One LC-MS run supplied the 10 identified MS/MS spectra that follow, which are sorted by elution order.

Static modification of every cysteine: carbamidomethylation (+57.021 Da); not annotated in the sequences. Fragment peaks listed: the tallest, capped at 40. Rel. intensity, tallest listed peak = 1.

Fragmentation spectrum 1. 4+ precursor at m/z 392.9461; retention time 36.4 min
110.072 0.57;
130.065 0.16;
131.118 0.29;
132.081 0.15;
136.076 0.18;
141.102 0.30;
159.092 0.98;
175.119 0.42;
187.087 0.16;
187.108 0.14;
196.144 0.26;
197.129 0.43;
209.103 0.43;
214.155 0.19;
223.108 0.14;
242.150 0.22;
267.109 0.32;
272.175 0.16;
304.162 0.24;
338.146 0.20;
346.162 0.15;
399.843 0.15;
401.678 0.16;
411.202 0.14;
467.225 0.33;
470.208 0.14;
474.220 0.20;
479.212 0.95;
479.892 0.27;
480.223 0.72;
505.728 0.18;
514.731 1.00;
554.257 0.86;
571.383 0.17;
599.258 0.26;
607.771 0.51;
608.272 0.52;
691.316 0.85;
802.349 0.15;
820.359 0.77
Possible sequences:
* LQLWAHEHSYER, 0.99
Mass error: +1.3 ppm
Protein: Acid phosphatase type 7 (ACP7, Q6ZNF0)
Precursor neutral mass: 1567.755 Da
Fragment annotation:
y1 175.119
y2 304.162
y3 467.225
y4 554.257
y5 691.316
y5++ 346.162
y6 820.359
y7++ 479.212
y8++ 514.731
y9++ 607.771
b2 242.150
y6-H2O 802.349
y6-H2O++ 401.678
y7-H2O++ 470.208
y8-H2O++ 505.728
y9-NH3++ 599.258
a2 214.155
int AH 209.103
int HE 267.109
int AHE 338.146
imm(H) 110.072
imm(Y) 136.076
imm(W) 159.092
y9++ 13C 608.272

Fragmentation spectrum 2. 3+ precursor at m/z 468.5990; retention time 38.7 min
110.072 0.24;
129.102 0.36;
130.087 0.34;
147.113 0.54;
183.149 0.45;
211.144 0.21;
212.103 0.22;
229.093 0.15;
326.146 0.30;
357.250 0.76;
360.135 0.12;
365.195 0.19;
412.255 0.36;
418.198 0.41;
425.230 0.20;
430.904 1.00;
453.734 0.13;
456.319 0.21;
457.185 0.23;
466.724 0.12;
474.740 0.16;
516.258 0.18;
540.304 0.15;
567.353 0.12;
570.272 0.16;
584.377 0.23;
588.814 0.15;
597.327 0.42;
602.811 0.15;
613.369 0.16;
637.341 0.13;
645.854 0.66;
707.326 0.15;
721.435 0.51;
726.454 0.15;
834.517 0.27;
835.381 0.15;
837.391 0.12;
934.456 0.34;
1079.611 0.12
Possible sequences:
* LPNNMIHQVPIK, 0.99
Mass error: -0.2 ppm
Protein: UDP-glucose:glycoprotein glucosyltransferase 1 (UGGT1, Q9NYU2)
Precursor neutral mass: 1402.775 Da
Fragment annotation:
y1 147.113
y3 357.250
y4 456.319
y5 584.377
y6 721.435
y7 834.517
y9 1079.611
y9++ 540.304
y10++ 597.327
y11++ 645.854
y11+++ 430.904
b2 211.144
b5 570.272
b8++ 474.740
y1-H2O 129.102
y1-NH3 130.087
y5-NH3 567.353
y10-NH3++ 588.814
y11-NH3++ 637.341
a2 183.149
int PN 212.103
int NN 229.093
int PNN 326.146
int NNM 360.135
int HQV 365.195
int PNNM 457.185
int PNNMIH 707.326
imm(H) 110.072

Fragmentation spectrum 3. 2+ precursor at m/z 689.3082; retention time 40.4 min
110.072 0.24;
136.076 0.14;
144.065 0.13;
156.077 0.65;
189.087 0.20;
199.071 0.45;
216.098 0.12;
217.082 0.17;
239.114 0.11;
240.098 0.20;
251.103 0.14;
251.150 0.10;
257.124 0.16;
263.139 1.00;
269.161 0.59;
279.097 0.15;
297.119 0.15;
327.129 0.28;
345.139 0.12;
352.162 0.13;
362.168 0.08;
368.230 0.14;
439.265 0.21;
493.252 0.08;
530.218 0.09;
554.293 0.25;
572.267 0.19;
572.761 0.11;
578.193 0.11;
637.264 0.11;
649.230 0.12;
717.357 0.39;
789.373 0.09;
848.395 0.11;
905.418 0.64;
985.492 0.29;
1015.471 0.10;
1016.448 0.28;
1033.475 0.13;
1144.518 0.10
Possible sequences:
* DTQQGMYDAVLH, 0.99
Mass error: -0.9 ppm
Protein: Acid phosphatase type 7 (ACP7, Q6ZNF0)
Precursor neutral mass: 1376.602 Da
Fragment annotation:
y1 156.077
y2 269.161
y3 368.230
y4 439.265
y5 554.293
y6 717.357
y7 848.395
y8 905.418
y9 1033.475
b2 217.082
b3 345.139
b5 530.218
y2-H2O 251.150
y9-H2O 1015.471
y9-NH3 1016.448
y10-NH3 1144.518
y10-H2O++ 572.267
y10-NH3++ 572.761
b2-H2O 199.071
b3-H2O 327.129
a2 189.087
int YD-CO 251.103
int QQ 257.124
int YD 279.097
imm(H) 110.072
imm(Y) 136.076

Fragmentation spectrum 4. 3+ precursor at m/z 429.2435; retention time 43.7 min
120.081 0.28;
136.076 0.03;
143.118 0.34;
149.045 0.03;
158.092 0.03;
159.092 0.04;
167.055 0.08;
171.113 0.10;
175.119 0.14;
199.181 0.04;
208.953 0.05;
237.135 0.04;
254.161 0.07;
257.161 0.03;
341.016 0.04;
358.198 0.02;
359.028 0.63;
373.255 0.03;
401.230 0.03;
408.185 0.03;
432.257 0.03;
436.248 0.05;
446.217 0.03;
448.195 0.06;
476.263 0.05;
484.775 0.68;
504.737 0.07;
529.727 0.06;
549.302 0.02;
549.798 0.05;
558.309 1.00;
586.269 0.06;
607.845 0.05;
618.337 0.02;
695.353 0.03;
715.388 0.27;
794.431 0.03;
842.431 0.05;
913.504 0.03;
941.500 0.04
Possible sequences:
* AVFPRPWSAVR, 0.99
Mass error: -0.4 ppm
Protein: Acid phosphatase type 7 (ACP7, Q6ZNF0)
Precursor neutral mass: 1284.709 Da
Fragment annotation:
y1 175.119
y4 432.257
y5 618.337
y6 715.388
y6++ 358.198
y7++ 436.248
y8++ 484.775
y9++ 558.309
y10++ 607.845
b2 171.113
b8 941.500
y1-NH3 158.092
y2-NH3 257.161
y8-NH3++ 476.263
y9-H2O++ 549.302
y9-NH3++ 549.798
a2 143.118
a8 913.504
int PR 254.161
int FPR 401.230
imm(F) 120.081
imm(W) 159.092

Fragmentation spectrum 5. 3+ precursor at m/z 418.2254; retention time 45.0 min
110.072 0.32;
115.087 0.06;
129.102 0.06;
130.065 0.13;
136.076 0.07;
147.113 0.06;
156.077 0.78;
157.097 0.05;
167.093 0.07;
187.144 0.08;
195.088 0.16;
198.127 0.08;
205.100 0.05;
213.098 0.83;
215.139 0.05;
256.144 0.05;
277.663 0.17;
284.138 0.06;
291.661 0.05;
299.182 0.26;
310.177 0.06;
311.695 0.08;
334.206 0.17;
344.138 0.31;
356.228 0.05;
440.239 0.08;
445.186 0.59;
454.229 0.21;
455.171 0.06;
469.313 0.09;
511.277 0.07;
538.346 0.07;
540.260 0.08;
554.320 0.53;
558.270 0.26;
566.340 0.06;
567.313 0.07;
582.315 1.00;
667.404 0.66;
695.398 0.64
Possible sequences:
* AARPWIITMGH, 0.99
Mass error: -0.2 ppm
Protein: Acid phosphatase type 7 (ACP7, Q6ZNF0)
Precursor neutral mass: 1251.654 Da
Fragment annotation:
y1 156.077
y2 213.098
y3 344.138
y4 445.186
y5 558.270
b3 299.182
b5 582.315
b5++ 291.661
b6 695.398
y2-H2O 195.088
y5-H2O 540.260
a2 115.087
a5 554.320
a6 667.404
int IT-CO 187.144
int IT 215.139
int PW-CO 256.144
int PW 284.138
int RPW 440.239
int ARPW 511.277
imm(H) 110.072

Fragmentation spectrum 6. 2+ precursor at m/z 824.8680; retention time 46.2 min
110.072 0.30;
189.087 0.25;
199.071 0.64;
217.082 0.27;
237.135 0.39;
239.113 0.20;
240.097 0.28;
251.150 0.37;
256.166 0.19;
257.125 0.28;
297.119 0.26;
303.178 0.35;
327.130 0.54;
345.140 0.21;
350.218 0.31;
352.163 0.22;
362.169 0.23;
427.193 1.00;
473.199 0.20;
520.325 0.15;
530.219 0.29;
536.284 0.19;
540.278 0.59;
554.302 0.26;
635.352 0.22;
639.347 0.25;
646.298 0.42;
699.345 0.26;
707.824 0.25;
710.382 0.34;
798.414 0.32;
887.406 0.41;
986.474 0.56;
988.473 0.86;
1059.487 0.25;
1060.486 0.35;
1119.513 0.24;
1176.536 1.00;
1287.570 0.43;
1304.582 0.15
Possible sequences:
* DTQQGMYDAVLHVGD, 0.99
Mass error: +0.9 ppm
Protein: Acid phosphatase type 7 (ACP7, Q6ZNF0)
Precursor neutral mass: 1647.721 Da
Fragment annotation:
y4 427.193
y5 540.278
y6 639.347
y7 710.382
y9 988.473
y10 1119.513
y11 1176.536
y12 1304.582
b2 217.082
b3 345.140
b4 473.199
b5 530.219
y12-NH3 1287.570
y13-H2O++ 707.824
b2-H2O 199.071
b3-H2O 327.130
a2 189.087
int HV 237.135
int LH 251.150
int QQ 257.125
int VLH 350.218
imm(H) 110.072

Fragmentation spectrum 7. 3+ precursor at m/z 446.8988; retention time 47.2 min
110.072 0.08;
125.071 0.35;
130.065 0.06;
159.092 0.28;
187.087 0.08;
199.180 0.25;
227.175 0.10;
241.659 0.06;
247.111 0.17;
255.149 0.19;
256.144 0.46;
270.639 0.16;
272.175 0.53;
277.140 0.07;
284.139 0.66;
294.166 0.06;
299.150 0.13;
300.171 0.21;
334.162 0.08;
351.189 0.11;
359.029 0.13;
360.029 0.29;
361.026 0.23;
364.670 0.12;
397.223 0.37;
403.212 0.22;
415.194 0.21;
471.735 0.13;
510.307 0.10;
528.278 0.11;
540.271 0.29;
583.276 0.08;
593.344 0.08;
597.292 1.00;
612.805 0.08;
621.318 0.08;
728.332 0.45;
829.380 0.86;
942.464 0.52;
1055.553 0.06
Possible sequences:
* PWIITMGHRPM, 0.99
Mass error: +0.7 ppm
Protein: Acid phosphatase type 7 (ACP7, Q6ZNF0)
Precursor neutral mass: 1337.675 Da
Fragment annotation:
y2 247.111
y3 403.212
y4 540.271
y4++ 270.639
y5 597.292
y5++ 299.150
y6 728.332
y6++ 364.670
y7 829.380
y7++ 415.194
y8 942.464
y8++ 471.735
y9 1055.553
y9++ 528.278
y10++ 621.318
b2 284.139
b3 397.223
b4 510.307
y10-NH3++ 612.805
b5-H2O 593.344
a2 256.144
int II-CO 199.180
int II 227.175
int WI-CO 272.175
int HR 294.166
int WI 300.171
int GHR 351.189
imm(H) 110.072
imm(W) 159.092

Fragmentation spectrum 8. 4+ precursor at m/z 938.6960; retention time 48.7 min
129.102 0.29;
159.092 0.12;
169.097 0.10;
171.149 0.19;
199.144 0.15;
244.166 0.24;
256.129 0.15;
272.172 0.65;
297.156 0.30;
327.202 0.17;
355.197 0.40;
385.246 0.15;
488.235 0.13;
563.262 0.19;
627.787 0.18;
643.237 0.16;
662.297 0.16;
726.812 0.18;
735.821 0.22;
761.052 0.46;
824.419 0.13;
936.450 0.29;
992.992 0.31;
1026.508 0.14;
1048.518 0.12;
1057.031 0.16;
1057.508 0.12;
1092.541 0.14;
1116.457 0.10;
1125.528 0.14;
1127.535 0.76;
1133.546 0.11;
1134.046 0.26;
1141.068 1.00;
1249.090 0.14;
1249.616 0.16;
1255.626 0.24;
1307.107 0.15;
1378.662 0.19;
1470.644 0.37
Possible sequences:
* PSAVKPEDWDESEPAQIEDSSVVKPAGWLDDEPK with an M+1 precursor, 0.90
Protein: Calmegin (CLGN, O14967)
Precursor neutral mass: 3750.755 Da (M+1 peak)
Fragment annotation:
y2 244.166
y4 488.235
y10 1127.535
y11 1255.626
y17++ 936.450
y18++ 992.992
y19++ 1057.031
y20++ 1092.541
y21++ 1141.068
y21+++ 761.052
y23++ 1249.090
b3 256.129
b4 355.197
b8 824.419
b10 1125.528
b10++ 563.262
b11++ 627.787
b13 1470.644
b13++ 735.821
y1-H2O 129.102
y19-NH3++ 1048.518
b12-H2O++ 662.297
b13-H2O++ 726.812
a4 327.202
int PA 169.097
int VV-CO 171.149
int VV 199.144
int PAQ 297.156
int PEDWD 643.237
imm(W) 159.092

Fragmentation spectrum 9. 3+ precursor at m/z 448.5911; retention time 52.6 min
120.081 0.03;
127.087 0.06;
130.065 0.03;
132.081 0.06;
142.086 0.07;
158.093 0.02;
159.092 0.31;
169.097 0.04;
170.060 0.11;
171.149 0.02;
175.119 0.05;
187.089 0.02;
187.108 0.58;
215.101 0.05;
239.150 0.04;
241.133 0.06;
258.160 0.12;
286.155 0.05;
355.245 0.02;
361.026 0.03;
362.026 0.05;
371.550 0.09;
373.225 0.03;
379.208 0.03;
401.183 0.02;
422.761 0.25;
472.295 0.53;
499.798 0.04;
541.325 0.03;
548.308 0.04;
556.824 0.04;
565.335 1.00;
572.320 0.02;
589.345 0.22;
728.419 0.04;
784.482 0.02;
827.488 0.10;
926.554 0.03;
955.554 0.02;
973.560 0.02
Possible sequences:
* DVWVVRPLFGR, 0.99
Mass error: +0.4 ppm
Protein: Acid phosphatase type 7 (ACP7, Q6ZNF0)
Precursor neutral mass: 1342.751 Da
Fragment annotation:
y1 175.119
y3 379.208
y5 589.345
y6++ 373.225
y7++ 422.761
y8++ 472.295
y9++ 565.335
b2 215.101
b3 401.183
y1-NH3 158.093
y5-NH3 572.320
y6-NH3 728.419
y7-NH3 827.488
y8-NH3 926.554
b9-NH3++ 548.308
a2 187.108
int VW-CO 258.160
int VW 286.155
int VVR 355.245
int WVVR 541.325
imm(F) 120.081
imm(W) 159.092

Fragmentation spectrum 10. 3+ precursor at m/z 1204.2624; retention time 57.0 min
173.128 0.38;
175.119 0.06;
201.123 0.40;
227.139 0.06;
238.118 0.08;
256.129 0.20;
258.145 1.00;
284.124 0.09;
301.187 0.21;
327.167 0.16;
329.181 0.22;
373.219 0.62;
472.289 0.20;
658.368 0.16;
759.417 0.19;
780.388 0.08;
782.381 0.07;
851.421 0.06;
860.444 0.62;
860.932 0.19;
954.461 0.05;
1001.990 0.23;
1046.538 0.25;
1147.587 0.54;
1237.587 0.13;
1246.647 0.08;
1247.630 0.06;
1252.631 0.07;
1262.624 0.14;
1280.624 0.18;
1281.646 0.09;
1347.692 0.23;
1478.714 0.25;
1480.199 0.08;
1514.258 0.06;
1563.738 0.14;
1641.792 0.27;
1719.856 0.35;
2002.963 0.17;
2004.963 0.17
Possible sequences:
* SLGAPSAAPEQVHLSYPGEPGSMTVTWTTWVPTR, 0.90
Mass error: +2.5 ppm
Protein: Acid phosphatase type 7 (ACP7, Q6ZNF0)
Precursor neutral mass: 3609.765 Da
Fragment annotation:
y1 175.119
y3 373.219
y4 472.289
y5 658.368
y6 759.417
y8 1046.538
y9 1147.587
y10 1246.647
y11 1347.692
y15 1719.856
y18 2002.963
y18++ 1001.990
y26++ 1478.714
y27++ 1514.258
y30++ 1641.792
b2 201.123
b3 258.145
b4 329.181
y15-H2O++ 851.421
a2 173.128
a4 301.187
int APS-H2O 238.118
int APS 256.129
int PGE 284.124
int APSA 327.167

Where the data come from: The biological material was derived from Homo sapiens. Fragmentation type: HCD.